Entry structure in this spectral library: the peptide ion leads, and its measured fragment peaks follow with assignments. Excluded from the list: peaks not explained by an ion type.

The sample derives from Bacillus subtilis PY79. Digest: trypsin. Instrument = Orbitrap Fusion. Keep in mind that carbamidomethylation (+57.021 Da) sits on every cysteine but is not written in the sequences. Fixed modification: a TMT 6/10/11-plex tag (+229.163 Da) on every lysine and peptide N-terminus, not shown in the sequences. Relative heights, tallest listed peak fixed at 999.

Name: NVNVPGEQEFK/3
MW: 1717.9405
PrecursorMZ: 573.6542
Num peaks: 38
101.071 19 immonium Q
102.055 35 immonium E
120.081 62 immonium F
155.082 109 internal-PG
159.077 24 internal-GE-CO
187.072 21 internal-GE
230.171 191 tag ion
240.098 45 internal-EQ-H2O
258.109 36 internal-EQ
284.125 149 internal-PGE
315.131 16 internal-GEQ
316.219 19 a1
344.214 153 b1
376.277 378 y1
412.184 78 internal-PGEQ
415.288 77 a2
443.283 207 b2
446.246 40 y5-H2O++
523.346 462 y2
529.331 101 a3
540.300 21 b3-NH3
541.227 25 internal-PGEQE
557.326 999 b3
628.400 303 a4
634.378 56 y3-H2O
639.369 24 b4-NH3
652.389 244 y3
656.395 491 b4
762.435 68 y4-H2O
763.423 109 y4-NH3
780.448 126 y4
810.468 58 b6
909.490 23 y5
911.514 30 a7
939.513 68 b7
949.485 52 y6-NH3
966.512 116 y6
1063.566 116 y7
Confidence: confident

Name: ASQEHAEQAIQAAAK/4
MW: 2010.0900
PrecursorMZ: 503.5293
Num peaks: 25
101.071 89 immonium Q
110.072 168 immonium H
230.171 443 tag ion
329.147 39 internal-AEQ
376.277 425 y1
447.315 431 y2
518.352 251 y3
589.389 230 y4
645.343 68 b4
700.422 85 y5-NH3
717.447 61 y5
754.408 165 a5
782.401 334 b5
825.446 109 a6
853.439 313 b6
954.487 90 a7
982.482 603 b7
1082.547 132 a8
1092.531 63 b8-H2O
1110.542 999 b8
1153.583 84 a9
1163.569 80 b9-H2O
1181.576 978 b9
1266.667 62 a10
1294.666 89 b10
Confidence: confident

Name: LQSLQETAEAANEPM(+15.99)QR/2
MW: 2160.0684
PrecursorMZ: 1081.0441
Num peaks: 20
101.071 87 immonium Q
175.119 352 y1
230.171 999 tag ion
315.260 239 a1
343.255 266 b1
471.314 240 b2
483.268 290 y4-CH4SO
530.350 83 a3
558.347 242 b3
643.436 77 a4
671.432 126 b4
799.490 190 b5
868.430 146 y8-CH4SO
928.533 168 b6
1029.579 114 b7
1049.042 244 prec-CH4SO++
1169.561 90 y11-CH4SO
1229.659 125 b9
1298.602 89 y12-CH4SO
1626.767 120 y15-CH4SO
Confidence: confident

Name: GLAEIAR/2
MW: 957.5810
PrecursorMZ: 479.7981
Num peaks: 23
102.055 31 immonium E
112.087 30 immonium R-NH3
158.093 94 y1-NH3
175.119 343 y1
229.130 79 y2-NH3
230.171 373 tag ion
246.157 38 y2
287.192 79 b1
314.172 36 internal-LAE
342.215 26 y3-NH3
359.241 129 y3
372.282 66 a2
400.277 135 b2
443.320 51 a3
471.315 442 b3
559.323 63 y5
572.363 166 a4
600.358 888 b4
672.406 40 y6
685.448 80 a5
713.443 192 b5
784.484 40 b6
958.591 999 prec
Confidence: probable